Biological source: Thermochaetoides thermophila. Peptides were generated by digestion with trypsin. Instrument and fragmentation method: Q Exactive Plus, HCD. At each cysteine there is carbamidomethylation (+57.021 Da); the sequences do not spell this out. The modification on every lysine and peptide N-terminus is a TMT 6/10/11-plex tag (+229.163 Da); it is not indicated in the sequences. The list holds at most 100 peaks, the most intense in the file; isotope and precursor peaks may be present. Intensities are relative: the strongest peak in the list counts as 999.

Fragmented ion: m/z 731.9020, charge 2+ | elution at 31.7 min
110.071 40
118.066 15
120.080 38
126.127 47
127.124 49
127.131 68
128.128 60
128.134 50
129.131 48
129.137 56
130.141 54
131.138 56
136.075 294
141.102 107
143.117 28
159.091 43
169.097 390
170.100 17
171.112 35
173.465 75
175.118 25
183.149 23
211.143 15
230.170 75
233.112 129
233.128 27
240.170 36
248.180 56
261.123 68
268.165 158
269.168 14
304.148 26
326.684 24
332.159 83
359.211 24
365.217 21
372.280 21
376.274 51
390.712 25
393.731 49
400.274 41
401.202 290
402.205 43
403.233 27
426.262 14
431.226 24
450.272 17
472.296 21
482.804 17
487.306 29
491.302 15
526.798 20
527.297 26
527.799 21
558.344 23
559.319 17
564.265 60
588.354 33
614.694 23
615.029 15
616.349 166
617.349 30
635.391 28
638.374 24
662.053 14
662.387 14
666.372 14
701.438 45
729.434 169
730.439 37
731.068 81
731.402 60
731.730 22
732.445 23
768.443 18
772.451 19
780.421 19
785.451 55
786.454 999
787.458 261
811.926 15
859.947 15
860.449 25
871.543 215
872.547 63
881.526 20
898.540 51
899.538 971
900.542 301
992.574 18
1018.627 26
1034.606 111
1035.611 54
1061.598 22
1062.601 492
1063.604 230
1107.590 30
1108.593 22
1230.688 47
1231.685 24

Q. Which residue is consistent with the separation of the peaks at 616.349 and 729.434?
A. The spacing comes out at 113.085. That corresponds to leucine or isoleucine (L/I), residue mass 113.084.

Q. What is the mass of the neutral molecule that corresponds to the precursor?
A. That works out to 1461.789 Da: (m/z − 1.00728) × 2.

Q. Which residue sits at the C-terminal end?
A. Aspartate [D].

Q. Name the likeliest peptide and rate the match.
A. GISELGIYPAVD [0.99]

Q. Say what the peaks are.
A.
* 786.454 = b6+
* 899.538 = b7+
* 1062.601 = b8+
* 169.097 = int(PA)
* 900.542 = b7+ isotope
* 136.075 = Imm-Y
* 401.202 = y4+
* 787.458 = b6+ isotope
* 1063.604 = b8+ isotope
* 871.543 = a7+
* 729.434 = b5+
* 616.349 = b4+
* 268.165 = int(PAV)
* 233.112 = y2+
* 1034.606 = a8+
* 141.102 = int(PA-CO)
* 332.159 = int(YPA)
* 230.170 = whole tag
* 127.131 = reporter
* 261.123 = int(YP)
* 872.547 = a7+ isotope
* 128.128 = reporter
* 564.265 = y5+
* 129.137 = reporter
* 131.138 = reporter
* 1035.611 = a8+ isotope
* 130.141 = reporter
* 128.134 = reporter
* 127.124 = reporter
* 129.131 = reporter
* 1230.688 = b10+
* 126.127 = reporter
* 701.438 = a5+
* 402.205 = y4+ isotope
* 400.274 = b2+
* 730.439 = b5+ isotope
* 171.112 = int(LG)
* 588.354 = a4+
* 617.349 = b4+ isotope
* 487.306 = b3+
* 143.117 = int(LG-CO)
* 233.128 = int(YP-CO)
* 304.148 = y3+
* 431.226 = int(GIYP)
* 1231.685 = b10+ isotope
* 372.280 = a2+
* 881.526 = b7-H2O+
* 768.443 = b6-H2O+
* 170.100 = int(PA) isotope
* 269.168 = int(PAV) isotope

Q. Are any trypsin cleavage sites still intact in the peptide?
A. No, none.

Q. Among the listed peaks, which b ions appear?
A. b2, b3, b4, b5, b6, b7, b8 and b10.

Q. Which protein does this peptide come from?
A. ATP synthase subunit beta (CTHT_0006240, G0RYC9, Chaetomium thermophilum), residues 380 to 391.

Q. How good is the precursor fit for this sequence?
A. The calculated value is m/z 731.9032, and the resulting error is -1.6 ppm.